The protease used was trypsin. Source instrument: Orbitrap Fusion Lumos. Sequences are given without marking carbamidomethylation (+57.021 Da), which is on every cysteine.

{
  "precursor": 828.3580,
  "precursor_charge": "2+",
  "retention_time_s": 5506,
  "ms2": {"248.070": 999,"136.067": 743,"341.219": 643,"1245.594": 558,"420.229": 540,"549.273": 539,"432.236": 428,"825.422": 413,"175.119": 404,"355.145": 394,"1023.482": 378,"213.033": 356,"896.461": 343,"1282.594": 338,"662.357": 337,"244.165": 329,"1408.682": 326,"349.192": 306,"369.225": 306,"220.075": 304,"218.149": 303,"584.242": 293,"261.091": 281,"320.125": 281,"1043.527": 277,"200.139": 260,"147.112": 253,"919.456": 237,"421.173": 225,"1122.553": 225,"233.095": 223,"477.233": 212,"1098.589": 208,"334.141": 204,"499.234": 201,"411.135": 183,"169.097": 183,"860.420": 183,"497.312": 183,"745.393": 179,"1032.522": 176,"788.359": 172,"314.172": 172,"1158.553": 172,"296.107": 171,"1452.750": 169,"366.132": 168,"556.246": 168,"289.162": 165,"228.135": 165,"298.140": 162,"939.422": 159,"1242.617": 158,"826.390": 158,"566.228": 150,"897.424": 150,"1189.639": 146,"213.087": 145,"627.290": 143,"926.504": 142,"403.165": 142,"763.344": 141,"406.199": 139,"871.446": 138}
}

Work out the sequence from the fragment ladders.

In neutral form, the 2+ precursor at m/z 828.3580 has a mass of 1654.701 Da.

y series read C-terminus first; origin at water plus a proton (19.018):
y1 147.112: +128.094 = K
y2 218.149: +71.037 = A
y3 349.192: +131.043 = M
y4 420.229: +71.037 = A
y5 549.273: +129.044 = E
y6 662.357: +113.084 = L/I
y7 825.422: +163.065 = Y
y8 896.461: +71.039 = A
y9 1043.527: +147.066 = F
y10 1158.553: +115.026 = D
y11 1245.594: +87.041 = S
Last y ion to whole peptide (MH+): 410.11 = a gap (residues unknown)

In the b series, reading runs from the N-terminus and begins at a proton (1.007):
b2 248.070: +247.063 = a gap consistent with C(+57.02) + S
b3 411.135: +163.065 = Y

From these steps alone: <247.063>YSDFAYLEAMAK. Leu and Ile weigh the same, so both are written L.

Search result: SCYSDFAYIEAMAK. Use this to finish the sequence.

247.063 = SC[Carbamidomethyl] (calculated 247.063)
Peptide mass: 1654.701 Da (calculated).

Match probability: 0.99
Peak annotations: 147.112 y1, 200.139 y2-H2O, 218.149 y2, 220.075 a2, 248.070 b2, 314.172 int IEA, 334.141 int DFA, 349.192 y3, 366.132 int YSD, 403.165 int EAMA, 406.199 int YIE, 411.135 b3, 420.229 y4, 421.173 int SDFA, 477.233 int AYIE, 549.273 y5, 662.357 y6, 825.422 y7, 896.461 y8, 1043.527 y9, 1158.553 y10, 1245.594 y11